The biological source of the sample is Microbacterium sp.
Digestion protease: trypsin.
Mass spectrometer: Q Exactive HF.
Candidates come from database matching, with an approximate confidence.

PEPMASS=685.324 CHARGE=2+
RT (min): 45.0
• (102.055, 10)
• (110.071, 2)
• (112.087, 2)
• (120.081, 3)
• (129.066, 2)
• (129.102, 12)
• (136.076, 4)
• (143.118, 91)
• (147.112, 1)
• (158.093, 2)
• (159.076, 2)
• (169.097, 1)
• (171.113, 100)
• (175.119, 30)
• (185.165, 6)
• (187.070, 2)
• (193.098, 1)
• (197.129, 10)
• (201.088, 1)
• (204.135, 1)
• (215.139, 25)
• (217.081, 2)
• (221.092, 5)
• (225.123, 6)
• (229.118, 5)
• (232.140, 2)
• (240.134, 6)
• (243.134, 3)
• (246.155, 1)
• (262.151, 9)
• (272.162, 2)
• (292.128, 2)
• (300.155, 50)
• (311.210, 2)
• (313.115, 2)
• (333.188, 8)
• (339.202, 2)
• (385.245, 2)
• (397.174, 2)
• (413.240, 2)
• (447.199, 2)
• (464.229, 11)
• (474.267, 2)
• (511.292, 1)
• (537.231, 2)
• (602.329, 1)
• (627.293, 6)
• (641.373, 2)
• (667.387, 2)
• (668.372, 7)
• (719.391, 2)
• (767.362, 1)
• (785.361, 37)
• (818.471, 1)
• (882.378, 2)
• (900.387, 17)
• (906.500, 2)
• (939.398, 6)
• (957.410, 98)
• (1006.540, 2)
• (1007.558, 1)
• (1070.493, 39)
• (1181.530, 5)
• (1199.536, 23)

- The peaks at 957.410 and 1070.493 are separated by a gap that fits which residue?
  The difference is 113.083, which corresponds to leucine or isoleucine (L/I), residue mass 113.084.

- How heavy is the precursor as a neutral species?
  By the relation M = (m/z − 1.00728) × 2, M is 1368.633 Da.

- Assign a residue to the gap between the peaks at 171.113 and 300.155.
  The gap comes to 129.042. The residue that fits is glutamate (E), residue mass 129.043.

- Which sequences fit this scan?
  AVEIGDTGYMASR
Estimated probability: 99%
Other candidates: n/a

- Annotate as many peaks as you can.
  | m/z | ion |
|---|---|
| 175.12 | y1 |
| 262.15 | y2 |
| 333.19 | y3 |
| 464.23 | y4 |
| 627.29 | y5 |
| 785.36 | y7 |
| 900.39 | y8 |
| 957.41 | y9 |
| 1070.49 | y10 |
| 1199.54 | y11 |
| 171.11 | b2 |
| 300.16 | b3 |
| 413.24 | b4 |
| 158.09 | y1-NH3 |
| 447.20 | y4-NH3 |
| 882.38 | y8-H2O |
| 939.40 | y9-H2O |
| 1181.53 | y11-H2O |
| 143.12 | a2 |
| 272.16 | a3 |
| 385.25 | a4 |
| 159.08 | internal-TG |
| 193.10 | internal-GY-CO |
| 215.14 | internal-EI-CO |
| 217.08 | internal-DT |
| 221.09 | internal-GY |
| 225.12 | internal-EI-H2O |
| 229.12 | internal-VE |
| 243.13 | internal-EI |
| 102.06 | imm E |
| 112.09 | imm R-NH3 |
| 136.08 | imm Y |

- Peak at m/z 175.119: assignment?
  Peak at m/z 175.119, assigned y1: the last residue (R), charge 1+.